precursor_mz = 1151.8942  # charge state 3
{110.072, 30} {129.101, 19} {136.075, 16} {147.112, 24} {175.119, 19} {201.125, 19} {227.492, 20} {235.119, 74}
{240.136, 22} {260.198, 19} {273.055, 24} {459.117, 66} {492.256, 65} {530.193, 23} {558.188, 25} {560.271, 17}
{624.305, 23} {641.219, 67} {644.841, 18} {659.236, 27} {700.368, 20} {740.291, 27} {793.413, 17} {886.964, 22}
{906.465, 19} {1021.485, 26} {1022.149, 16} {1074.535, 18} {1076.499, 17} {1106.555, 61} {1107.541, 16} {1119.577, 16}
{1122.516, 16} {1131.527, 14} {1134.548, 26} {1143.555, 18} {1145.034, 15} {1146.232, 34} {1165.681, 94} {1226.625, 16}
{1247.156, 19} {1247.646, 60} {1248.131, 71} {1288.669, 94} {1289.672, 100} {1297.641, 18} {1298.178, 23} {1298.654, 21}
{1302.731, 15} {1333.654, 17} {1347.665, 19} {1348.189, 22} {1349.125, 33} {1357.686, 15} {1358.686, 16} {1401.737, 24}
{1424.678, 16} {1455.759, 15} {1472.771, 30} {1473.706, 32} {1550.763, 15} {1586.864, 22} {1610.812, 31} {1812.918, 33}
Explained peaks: 110.072 (imm H) | 129.101 (y1-18) | 136.075 (imm Y) | 147.112 (y1) | 235.119 (b2) | 260.198 (y2) | 1076.499 (b18^2) | 1145.034 (b19^2) | 1146.232 (precursor-17^3) | 1165.681 (y10) | 1298.654 (y21^2) | 1302.731 (y11)
Match: HPPEDGKPNYLNC(+57.02)YVYGFHPPQIEIDLLK
Estimated probability: 60%
Runners-up: n/a

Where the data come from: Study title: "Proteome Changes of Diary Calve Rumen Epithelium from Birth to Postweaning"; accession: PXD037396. Material from Bos taurus was analysed. Conditions of this sample: strain: Holstein; material: rumen epithelium. The proteins underwent trypsin digestion. Peptides were fragmented with HCD and the spectra were recorded on Q Exactive HF.